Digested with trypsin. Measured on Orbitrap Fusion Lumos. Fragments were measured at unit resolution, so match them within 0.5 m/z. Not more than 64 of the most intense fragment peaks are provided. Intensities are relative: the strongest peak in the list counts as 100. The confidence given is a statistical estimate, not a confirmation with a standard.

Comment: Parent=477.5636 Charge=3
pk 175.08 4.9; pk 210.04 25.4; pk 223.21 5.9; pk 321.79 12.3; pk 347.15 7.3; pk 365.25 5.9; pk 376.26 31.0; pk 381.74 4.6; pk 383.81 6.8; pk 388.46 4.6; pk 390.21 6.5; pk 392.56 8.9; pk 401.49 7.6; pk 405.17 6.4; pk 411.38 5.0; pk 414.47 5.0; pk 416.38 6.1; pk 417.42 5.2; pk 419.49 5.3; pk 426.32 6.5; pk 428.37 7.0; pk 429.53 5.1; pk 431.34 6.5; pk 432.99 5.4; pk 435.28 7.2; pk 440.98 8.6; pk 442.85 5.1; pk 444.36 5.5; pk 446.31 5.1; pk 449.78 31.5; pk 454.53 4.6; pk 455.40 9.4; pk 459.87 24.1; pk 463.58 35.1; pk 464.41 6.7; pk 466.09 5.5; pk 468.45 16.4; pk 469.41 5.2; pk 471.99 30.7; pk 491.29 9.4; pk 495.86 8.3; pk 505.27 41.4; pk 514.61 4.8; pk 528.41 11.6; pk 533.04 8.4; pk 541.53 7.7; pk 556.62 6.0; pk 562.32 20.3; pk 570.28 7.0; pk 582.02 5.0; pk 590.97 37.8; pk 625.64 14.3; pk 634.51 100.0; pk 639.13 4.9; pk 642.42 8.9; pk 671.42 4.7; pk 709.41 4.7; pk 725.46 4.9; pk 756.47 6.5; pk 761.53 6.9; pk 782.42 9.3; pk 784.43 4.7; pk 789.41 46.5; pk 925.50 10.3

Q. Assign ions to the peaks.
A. 175.08 (y(1)); 223.21 (a(2)); 321.79 (y(6)²⁺ or b(6)-H2O²⁺); 376.26 (y(4)); 463.58 (y(9)²⁺ or b(8)²⁺); 471.99 (prec-H2O³⁺); 505.27 (y(5)); 528.41 (b(9)²⁺); 590.97 (y(11)²⁺); 634.51 (y(12)²⁺); 642.42 (y(6) or b(6)-H2O); 789.41 (b(7)); 925.50 (y(9))

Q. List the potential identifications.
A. YSVRPGEHEGGSR
Confidence in the match: 0.99

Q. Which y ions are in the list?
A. y1, y4, y5, y9, y11 and y12.

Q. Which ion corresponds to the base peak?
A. The peak at m/z 634.51 is assigned to y(12)²⁺, which represents the last 12 residues (SVRPGEHEGGSR), charge 2+.